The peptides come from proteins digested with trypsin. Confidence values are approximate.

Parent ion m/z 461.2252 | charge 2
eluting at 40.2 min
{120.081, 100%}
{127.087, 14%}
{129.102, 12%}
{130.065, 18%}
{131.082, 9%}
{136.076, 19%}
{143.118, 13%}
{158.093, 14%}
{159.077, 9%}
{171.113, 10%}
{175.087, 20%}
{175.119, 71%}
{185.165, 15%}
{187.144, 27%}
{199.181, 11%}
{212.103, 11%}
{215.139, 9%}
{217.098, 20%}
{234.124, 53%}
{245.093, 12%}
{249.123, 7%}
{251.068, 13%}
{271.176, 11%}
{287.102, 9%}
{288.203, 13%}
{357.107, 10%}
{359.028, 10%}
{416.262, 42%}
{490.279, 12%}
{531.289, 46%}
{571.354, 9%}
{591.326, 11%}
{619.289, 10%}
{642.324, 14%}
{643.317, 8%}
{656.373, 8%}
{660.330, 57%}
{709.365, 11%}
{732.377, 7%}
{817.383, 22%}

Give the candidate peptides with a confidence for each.
NFEDQLR, near certain, 98%

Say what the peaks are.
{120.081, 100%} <F immonium>
{127.087, 14%} <unknown>
{129.102, 12%} <unknown>
{130.065, 18%} <unknown>
{131.082, 9%} <unknown>
{136.076, 19%} <unknown>
{143.118, 13%} <unknown>
{158.093, 14%} <y1-17>
{159.077, 9%} <unknown>
{171.113, 10%} <unknown>
{175.087, 20%} <unknown>
{175.119, 71%} <y1>
{185.165, 15%} <unknown>
{187.144, 27%} <unknown>
{199.181, 11%} <unknown>
{212.103, 11%} <unknown>
{215.139, 9%} <unknown>
{217.098, 20%} <unknown>
{234.124, 53%} <a2>
{245.093, 12%} <b2-17>
{249.123, 7%} <unknown>
{251.068, 13%} <unknown>
{271.176, 11%} <y2-17>
{287.102, 9%} <unknown>
{288.203, 13%} <y2>
{357.107, 10%} <unknown>
{359.028, 10%} <unknown>
{416.262, 42%} <y3>
{490.279, 12%} <unknown>
{531.289, 46%} <y4>
{571.354, 9%} <unknown>
{591.326, 11%} <unknown>
{619.289, 10%} <unknown>
{642.324, 14%} <y5-18>
{643.317, 8%} <unknown>
{656.373, 8%} <unknown>
{660.330, 57%} <y5>
{709.365, 11%} <unknown>
{732.377, 7%} <unknown>
{817.383, 22%} <unknown>

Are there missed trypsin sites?
No site was missed.

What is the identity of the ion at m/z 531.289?
m/z: 531.289 | Ion: y4 | Description: the last 4 residues (DQLR), charge 1+